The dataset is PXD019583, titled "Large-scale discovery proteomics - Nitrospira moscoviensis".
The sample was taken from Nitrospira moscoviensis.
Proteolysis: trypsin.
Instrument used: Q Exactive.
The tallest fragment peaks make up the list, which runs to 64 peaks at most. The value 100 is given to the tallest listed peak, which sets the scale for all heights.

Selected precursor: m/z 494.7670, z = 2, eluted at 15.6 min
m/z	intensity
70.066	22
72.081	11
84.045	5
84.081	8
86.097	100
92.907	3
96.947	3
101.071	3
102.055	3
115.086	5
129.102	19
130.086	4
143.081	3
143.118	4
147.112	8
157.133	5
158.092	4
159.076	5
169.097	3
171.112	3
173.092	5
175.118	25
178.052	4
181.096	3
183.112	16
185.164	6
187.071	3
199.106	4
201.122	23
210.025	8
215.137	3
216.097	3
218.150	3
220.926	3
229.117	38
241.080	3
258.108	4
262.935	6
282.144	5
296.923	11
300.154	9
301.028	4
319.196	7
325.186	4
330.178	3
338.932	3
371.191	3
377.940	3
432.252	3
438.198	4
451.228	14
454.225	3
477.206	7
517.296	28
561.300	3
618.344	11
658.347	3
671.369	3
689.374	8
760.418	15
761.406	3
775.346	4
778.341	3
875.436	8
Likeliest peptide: LDAATPTTAK
ID confidence: secure, 99%
Competing matches: none in contention
Modifications: none; Formula: C42H73N11O16; Theoretical neutral mass: 987.5237 Da; Precursor mass error: -4.3 ppm; Backbone bonds with an ion: 8 of 9; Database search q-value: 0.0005; Protein: Putative Acriflavine resistance protein A (NITMOv2_2411, A0A0K2GCZ0); Protein's organism: Nitrospira moscoviensis; Observed mass: 987.519 Da
Interpreted peaks:
70.066	22	immonium P
72.081	11	?
84.045	5	?
84.081	8	immonium K-NH3
86.097	100	immonium L/I
92.907	3	?
96.947	3	?
101.071	3	?
102.055	3	?
115.086	5	int. AA-CO
129.102	19	y1-H2O
130.086	4	y1-NH3
143.081	3	int. AA
143.118	4	?
147.112	8	y1
157.133	5	?
158.092	4	?
159.076	5	int. DA-CO
169.097	3	?
171.112	3	int. TP-CO
173.092	5	int. AT
175.118	25	?
178.052	4	?
181.096	3	int. TP-H2O
183.112	16	?
185.164	6	?
187.071	3	int. DA
199.106	4	int. TP
201.122	23	a2
210.025	8	?
215.137	3	?
216.097	3	?
218.150	3	y2
220.926	3	?
229.117	38	b2
241.080	3	?
258.108	4	int. DAA
262.935	6	?
282.144	5	b3-H2O
296.923	11	?
300.154	9	b3
301.028	4	?
319.196	7	y3
325.186	4	?
330.178	3	?
338.932	3	?
371.191	3	b4
377.940	3	?
432.252	3	?
438.198	4	?
451.228	14	?
454.225	3	b5-H2O
477.206	7	?
517.296	28	y5
561.300	3	?
618.344	11	y6
658.347	3	?
671.369	3	y7-H2O
689.374	8	y7
760.418	15	y8
761.406	3	?
775.346	4	?
778.341	3	?
875.436	8	y9